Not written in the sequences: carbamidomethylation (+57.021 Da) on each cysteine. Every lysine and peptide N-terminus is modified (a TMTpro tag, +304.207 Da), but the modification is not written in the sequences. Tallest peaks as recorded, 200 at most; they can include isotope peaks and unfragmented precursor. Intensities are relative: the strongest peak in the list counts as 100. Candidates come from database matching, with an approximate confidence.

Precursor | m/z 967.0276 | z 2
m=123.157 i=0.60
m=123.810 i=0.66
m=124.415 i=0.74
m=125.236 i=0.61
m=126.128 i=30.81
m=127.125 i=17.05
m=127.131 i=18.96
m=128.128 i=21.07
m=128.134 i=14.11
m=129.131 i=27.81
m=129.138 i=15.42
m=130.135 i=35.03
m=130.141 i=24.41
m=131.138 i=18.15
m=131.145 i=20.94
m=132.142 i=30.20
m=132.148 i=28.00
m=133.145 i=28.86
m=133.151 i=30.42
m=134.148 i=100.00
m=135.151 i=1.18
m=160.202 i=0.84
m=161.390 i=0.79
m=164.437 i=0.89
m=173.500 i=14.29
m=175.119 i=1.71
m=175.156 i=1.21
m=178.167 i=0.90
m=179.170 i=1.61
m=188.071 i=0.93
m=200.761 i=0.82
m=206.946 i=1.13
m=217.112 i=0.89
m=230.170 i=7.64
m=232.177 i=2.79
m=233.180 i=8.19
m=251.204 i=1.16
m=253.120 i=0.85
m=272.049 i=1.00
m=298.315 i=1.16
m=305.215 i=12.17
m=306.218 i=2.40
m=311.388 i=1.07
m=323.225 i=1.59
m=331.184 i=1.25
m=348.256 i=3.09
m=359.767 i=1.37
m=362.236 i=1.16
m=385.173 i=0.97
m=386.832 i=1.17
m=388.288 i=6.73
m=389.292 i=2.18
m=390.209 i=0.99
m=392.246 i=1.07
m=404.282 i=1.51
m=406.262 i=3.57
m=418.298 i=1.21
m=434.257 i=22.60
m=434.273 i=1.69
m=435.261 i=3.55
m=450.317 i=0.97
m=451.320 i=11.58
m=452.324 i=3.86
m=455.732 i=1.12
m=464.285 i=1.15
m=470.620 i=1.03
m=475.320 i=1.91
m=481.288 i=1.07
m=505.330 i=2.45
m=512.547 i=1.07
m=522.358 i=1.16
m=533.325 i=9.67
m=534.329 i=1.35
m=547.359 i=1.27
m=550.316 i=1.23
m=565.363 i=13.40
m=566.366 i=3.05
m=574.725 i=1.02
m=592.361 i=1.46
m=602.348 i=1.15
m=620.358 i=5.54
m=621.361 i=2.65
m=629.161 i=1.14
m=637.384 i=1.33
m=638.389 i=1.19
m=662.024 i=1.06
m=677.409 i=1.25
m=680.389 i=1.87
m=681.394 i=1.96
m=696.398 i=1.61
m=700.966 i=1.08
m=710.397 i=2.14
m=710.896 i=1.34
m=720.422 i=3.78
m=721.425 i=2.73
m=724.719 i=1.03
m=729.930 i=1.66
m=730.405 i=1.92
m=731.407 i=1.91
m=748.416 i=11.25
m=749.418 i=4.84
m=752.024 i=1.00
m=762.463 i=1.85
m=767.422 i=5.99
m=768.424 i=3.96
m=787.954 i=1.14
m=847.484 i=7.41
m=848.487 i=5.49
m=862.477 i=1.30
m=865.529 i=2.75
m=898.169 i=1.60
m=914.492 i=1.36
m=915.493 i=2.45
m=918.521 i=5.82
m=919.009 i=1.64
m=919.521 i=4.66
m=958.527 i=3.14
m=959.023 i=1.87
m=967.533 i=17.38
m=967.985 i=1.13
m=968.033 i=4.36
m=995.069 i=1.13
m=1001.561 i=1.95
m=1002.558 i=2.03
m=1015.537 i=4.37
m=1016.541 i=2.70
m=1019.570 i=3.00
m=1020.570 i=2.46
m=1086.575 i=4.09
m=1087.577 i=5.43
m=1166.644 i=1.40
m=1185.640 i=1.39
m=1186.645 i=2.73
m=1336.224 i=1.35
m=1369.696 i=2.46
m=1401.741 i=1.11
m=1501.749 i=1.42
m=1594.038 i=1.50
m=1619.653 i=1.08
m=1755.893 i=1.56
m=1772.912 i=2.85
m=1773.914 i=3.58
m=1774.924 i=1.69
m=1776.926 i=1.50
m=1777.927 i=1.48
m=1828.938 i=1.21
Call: EVSQVATFSDNK (secure)
Mods: only the fixed ones
Molecular formula: C72[13C]14H139N17[15N]4O28
Monoisotopic mass: 1932.0450 Da
Explained intensity: 79%
Cleavages seen: 11 of 11
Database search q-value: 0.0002
Observed mass: 1932.041 Da
Peak labels:
451.320  y1
565.363  y2
680.389  y3
767.422  y4
914.492  y5
1015.537  y6
1086.575  y7
1185.640  y8
434.257  b1
533.325  b2
620.358  b3
748.416  b4
847.484  b5
918.521  b6
1019.570  b7
1166.644  b8
602.348  b3-H2O
730.405  b4-H2O
1001.561  b7-H2O
406.262  a1
505.330  a2
592.361  a3
720.422  a4
305.215  intact tag
126.128  tag reporter
127.125  tag reporter
127.131  tag reporter
128.128  tag reporter
128.134  tag reporter
129.131  tag reporter
129.138  tag reporter
130.135  tag reporter
130.141  tag reporter
131.138  tag reporter
131.145  tag reporter
132.142  tag reporter
132.148  tag reporter
133.145  tag reporter
133.151  tag reporter
134.148  tag reporter
135.151  tag reporter
306.218  intact tag iso1
435.261  b1 iso1
452.324  y1 iso1
534.329  b2 iso1
566.366  y2 iso1
621.361  b3 iso1
721.425  a4 iso1
749.418  b4 iso1
768.424  y4 iso1
848.487  b5 iso1
919.521  b6 iso1
1002.558  b7-H2O iso1
1016.541  y6 iso1
1020.570  b7 iso1
1087.577  y7 iso1

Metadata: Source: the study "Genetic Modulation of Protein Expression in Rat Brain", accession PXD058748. Derived from Rattus norvegicus. Recorded for this sample: material: whole brain. enzyme=trypsin. Spectra from Orbitrap Fusion, fragmentation method HCD.